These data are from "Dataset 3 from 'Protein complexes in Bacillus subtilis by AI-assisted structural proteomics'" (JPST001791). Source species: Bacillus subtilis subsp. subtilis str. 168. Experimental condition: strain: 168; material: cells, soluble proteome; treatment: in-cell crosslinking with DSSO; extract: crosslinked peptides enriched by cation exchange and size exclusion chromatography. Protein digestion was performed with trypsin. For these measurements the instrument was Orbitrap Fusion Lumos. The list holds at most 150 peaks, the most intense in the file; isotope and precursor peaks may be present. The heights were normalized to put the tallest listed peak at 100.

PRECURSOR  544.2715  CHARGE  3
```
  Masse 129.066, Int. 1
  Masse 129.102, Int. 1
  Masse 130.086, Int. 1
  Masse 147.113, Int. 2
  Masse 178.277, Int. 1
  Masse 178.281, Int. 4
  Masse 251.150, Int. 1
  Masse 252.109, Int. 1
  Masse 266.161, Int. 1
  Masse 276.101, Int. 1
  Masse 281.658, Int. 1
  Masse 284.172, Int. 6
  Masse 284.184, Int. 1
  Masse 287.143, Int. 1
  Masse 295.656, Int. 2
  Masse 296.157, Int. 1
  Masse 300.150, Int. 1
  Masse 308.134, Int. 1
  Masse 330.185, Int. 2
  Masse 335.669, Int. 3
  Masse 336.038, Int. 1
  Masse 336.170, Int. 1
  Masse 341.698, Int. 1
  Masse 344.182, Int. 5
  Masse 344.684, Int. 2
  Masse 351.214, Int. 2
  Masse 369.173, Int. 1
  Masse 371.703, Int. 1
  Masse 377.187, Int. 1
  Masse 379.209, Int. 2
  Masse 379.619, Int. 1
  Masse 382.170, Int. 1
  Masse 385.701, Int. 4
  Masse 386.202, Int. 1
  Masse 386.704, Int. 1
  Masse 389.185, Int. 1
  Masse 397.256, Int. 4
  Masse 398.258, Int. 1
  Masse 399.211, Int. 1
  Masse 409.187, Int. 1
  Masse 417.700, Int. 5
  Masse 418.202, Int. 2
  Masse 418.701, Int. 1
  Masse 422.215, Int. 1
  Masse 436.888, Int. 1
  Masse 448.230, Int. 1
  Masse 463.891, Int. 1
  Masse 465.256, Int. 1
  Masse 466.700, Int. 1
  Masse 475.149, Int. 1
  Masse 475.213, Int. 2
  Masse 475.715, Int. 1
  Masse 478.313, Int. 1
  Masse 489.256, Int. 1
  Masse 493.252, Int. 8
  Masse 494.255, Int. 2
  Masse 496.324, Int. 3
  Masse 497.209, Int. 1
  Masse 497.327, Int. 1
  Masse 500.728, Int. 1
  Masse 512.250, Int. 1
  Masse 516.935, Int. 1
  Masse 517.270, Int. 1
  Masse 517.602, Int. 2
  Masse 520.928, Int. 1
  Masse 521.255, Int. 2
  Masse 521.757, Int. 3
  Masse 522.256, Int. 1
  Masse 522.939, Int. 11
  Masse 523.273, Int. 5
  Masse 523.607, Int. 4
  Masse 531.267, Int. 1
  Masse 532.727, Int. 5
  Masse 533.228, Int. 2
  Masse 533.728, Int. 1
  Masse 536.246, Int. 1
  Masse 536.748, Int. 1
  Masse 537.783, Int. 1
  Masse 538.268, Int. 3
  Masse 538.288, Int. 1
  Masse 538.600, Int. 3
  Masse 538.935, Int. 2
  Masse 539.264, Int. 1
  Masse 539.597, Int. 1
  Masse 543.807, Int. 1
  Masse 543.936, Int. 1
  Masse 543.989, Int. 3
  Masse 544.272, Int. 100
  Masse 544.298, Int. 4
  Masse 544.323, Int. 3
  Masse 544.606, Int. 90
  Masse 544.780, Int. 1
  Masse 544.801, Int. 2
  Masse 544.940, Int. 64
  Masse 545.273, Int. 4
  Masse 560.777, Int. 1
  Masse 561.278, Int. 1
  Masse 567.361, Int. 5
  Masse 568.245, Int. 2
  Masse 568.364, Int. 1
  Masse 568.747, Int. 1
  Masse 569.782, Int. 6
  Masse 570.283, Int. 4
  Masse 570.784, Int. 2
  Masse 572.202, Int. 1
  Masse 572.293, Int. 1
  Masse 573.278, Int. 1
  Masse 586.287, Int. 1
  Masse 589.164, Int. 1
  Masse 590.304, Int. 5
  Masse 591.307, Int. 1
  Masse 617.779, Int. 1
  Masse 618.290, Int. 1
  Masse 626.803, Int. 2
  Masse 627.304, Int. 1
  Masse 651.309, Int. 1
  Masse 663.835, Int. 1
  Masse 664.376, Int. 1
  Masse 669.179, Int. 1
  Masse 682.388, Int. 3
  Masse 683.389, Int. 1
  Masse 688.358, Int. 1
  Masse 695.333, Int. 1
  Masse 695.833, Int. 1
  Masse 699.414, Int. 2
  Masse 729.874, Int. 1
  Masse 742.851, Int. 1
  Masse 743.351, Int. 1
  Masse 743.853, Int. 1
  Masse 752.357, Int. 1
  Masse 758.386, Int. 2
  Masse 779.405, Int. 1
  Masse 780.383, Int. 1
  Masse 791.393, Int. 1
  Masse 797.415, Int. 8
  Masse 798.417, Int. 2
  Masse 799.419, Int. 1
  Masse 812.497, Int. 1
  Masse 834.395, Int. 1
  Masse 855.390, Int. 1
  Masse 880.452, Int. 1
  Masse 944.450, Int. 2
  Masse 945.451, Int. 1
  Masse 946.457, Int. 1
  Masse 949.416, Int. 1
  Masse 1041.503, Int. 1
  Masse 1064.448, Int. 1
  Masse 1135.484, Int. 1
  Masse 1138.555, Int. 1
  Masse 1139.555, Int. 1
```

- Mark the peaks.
  - y1 +K, 147.113
- y2 +H, 284.172
- y3 +I, 397.256
- y4 +V, 496.324
- y5 +A, 567.361
- y5^2+, 284.184
- y6 +D, 682.388
- y6^2+, 341.698
- y7 +D, 797.415
- y7^2+, 399.211
- y8 +M(ox), 944.450
- y9 +P, 1041.503
- y9^2+, 521.255
- y10 +P, 1138.555
- y10^2+, 569.782
- y11^2+ +N, 626.803
- y12^2+ +H, 695.333
- y12^3+, 463.891
- y14^2+ +GL, 780.383
- b2 +AG, 129.066
- b4 +LH, 379.209
- b5 +N, 493.252
- b6 +P, 590.304
- b6^2+, 295.656
- b7^2+ +P, 344.182
- b8 +M(ox), 834.395
- b8^2+, 417.700
- b9 +D, 949.416
- b9^2+, 475.213
- b10 +D, 1064.448
- b10^2+, 532.727
- b11 +A, 1135.484
- b11^2+, 568.245
- b12^2+ +V, 617.779
- b14^2+ +IH, 742.851
- y1-H2O, 129.102
- y1-NH3, 130.086
- y2-H2O, 266.161
- y4-H2O, 478.313
- y6-H2O, 664.376
- y7-H2O, 779.405
- y8-CH4SO, 880.452
- y9-CH4SO^2+, 489.256
- y9-H2O^2+, 512.250
- y10-CH4SO^2+, 537.783
- y10-H2O^2+, 560.777
- y11-NH3^2+, 618.290
- b6-H2O, 572.293
- b6-NH3, 573.278
- b6-NH3^2+, 287.143
- b7-NH3^2+, 335.669
- b8-NH3^2+, 409.187
- b9-NH3^2+, 466.700
- a4, 351.214
- a5, 465.256
- precursor-CH4SO^3+, 522.939
- precursor-H2O^3+, 538.268
- precursor^3+, 544.272
- internal LH, 251.150
- internal HN, 252.109
- internal GLHN, 422.215
- internal PM(ox)DD, 475.149
- internal PPM(ox)DD, 572.202
- b6^2+ 13C, 296.157
- b7-NH3^2+ 13C, 336.170
- b7^2+ 13C, 344.684
- y3 13C, 398.258
- b8^2+ 13C, 418.202
- b8^2+ 13C2, 418.701
- b9^2+ 13C, 475.715
- b5 13C, 494.255
- y4 13C, 497.327
- y9^2+ 13C, 521.757
- y9^2+ 13C2, 522.256
- precursor-CH4SO^3+ 13C, 523.273
- precursor-CH4SO^3+ 13C2, 523.607
- b10^2+ 13C, 533.228
- b10^2+ 13C2, 533.728
- y10-CH4SO^2+ 13C, 538.288
- precursor-H2O^3+ 13C, 538.600
- precursor-H2O^3+ 13C2, 538.935
- precursor^3+ 13C, 544.606
- precursor^3+ 13C2, 544.940
- precursor^3+ 13C3, 545.273
- y10-H2O^2+ 13C, 561.278
- y5 13C, 568.364
- b11^2+ 13C, 568.747
- y10^2+ 13C, 570.283
- y10^2+ 13C2, 570.784
- b6 13C, 591.307
- y11^2+ 13C, 627.304
- y6 13C, 683.389
- y12^2+ 13C, 695.833
- b14^2+ 13C, 743.351
- b14^2+ 13C2, 743.853
- y7 13C, 798.417
- y7 13C2, 799.419
- y8 13C, 945.451
- y8 13C2, 946.457
- y10 13C, 1139.555

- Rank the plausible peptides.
  AGLHNPPM(ox)DDAVIHK (confidence 0.99)